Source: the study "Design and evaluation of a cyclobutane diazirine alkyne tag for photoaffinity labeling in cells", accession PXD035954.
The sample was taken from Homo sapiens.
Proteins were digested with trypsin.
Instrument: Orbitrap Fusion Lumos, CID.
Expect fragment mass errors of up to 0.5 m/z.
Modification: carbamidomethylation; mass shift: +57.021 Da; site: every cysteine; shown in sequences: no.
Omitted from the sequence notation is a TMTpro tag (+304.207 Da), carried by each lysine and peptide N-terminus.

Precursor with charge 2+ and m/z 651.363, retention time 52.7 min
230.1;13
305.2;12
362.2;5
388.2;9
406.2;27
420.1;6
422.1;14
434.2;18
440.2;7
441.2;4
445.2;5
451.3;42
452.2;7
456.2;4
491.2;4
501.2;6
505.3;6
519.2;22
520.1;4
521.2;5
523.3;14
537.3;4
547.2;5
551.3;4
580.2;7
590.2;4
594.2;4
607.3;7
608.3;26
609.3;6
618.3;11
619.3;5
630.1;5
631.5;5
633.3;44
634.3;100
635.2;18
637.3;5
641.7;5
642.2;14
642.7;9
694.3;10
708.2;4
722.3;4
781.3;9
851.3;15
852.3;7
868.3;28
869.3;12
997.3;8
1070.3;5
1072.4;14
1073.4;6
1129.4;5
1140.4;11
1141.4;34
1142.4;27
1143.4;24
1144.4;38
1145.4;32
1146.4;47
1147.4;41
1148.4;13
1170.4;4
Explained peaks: {"451.3": "y_1 +K", "637.3": "y_3 +GE", "694.3": "y_4 +G", "781.3": "y_5 +S", "868.3": "y_6 +S", "434.2": "b_1 +E", "521.2": "b_2 +S", "608.3": "b_3 +S", "722.3": "b_5 +GG", "851.3": "b_6 +E", "590.2": "b_3-H2O", "406.2": "a_1", "642.2": "precursor-H2O++", "452.2": "y_1 13C", "609.3": "b_3 13C", "852.3": "b_6 13C", "869.3": "y_6 13C"}
Likeliest peptide: ESSGGEK
How sure: 99%
Mods: only the fixed ones; Elemental formula: C42[13C]14H94N10[15N]4O20; Intensity explained: 26%; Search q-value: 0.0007; Protein: Protein SON (SON, P18583); Protein positions: 1700-1706; Species: Homo sapiens; Precursor neutral mass: 1300.711 Da